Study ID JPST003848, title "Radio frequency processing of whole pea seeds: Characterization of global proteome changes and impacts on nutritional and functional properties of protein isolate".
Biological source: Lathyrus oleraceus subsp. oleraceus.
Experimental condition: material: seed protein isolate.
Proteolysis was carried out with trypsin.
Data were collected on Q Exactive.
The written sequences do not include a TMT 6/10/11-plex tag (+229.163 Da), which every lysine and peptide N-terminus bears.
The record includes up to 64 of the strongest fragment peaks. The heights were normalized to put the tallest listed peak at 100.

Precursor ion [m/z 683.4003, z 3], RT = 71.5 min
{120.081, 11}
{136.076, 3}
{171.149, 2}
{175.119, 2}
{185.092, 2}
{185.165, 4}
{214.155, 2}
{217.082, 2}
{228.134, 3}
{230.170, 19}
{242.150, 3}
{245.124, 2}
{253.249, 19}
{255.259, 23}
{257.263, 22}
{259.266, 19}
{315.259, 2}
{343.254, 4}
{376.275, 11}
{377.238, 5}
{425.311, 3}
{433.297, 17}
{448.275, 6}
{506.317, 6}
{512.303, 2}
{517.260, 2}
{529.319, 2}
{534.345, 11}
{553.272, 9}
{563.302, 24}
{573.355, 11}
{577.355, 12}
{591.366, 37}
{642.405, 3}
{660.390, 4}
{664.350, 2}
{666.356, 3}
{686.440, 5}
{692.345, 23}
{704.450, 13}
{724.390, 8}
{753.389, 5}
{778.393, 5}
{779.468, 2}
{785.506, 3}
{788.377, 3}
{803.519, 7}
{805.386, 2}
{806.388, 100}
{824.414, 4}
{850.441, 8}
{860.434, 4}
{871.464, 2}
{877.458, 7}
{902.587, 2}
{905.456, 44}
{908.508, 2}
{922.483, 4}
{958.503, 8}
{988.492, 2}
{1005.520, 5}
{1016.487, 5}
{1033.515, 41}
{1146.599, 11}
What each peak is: {"376.275": "y1+ +K", "433.297": "y2+ +G", "534.345": "y3+ +T", "591.366": "y4+ +G", "704.450": "y5+ +L", "803.519": "y6+ +V", "902.587": "y7+ +V", "377.238": "b1+ +F", "448.275": "b2+ +A", "563.302": "b3+ +D", "692.345": "b4+ +E", "806.388": "b5+ +N", "905.456": "b6+ +V", "1033.515": "b7+ +Q", "1146.599": "b8+ +I", "573.355": "y4-H2O+", "686.440": "y5-H2O+", "785.506": "y6-H2O+", "788.377": "b5-H2O+", "1016.487": "b7-NH3+", "664.350": "a4+", "778.393": "a5+", "877.458": "a6+", "1005.520": "a7+", "214.155": "internal-QI-CO", "228.134": "internal-VQ", "242.150": "internal-QI", "425.311": "internal-IVVL", "120.081": "imm. F", "230.170": "intact tag"}
Likeliest peptide: FADENVQIVVLGTGK
Posterior probability: 0.99
Formula: C87[13C]8H156N20[15N]2O27
Theoretical neutral mass: 2047.1719 Da
Intensity explained: 69%
Stretches of unproven order: none
Likely co-fragmented peptide: IYAM[+15.9949]FTNTDESTFDPSIGAYSR/4 at m/z 683.58, with y1+ 175.119, b2+ 506.317, y5+ 553.272, b3+ 577.355, y6+ 666.356, b4+ 724.390, y7+ 753.389, y8+ 850.441, b5+ 871.464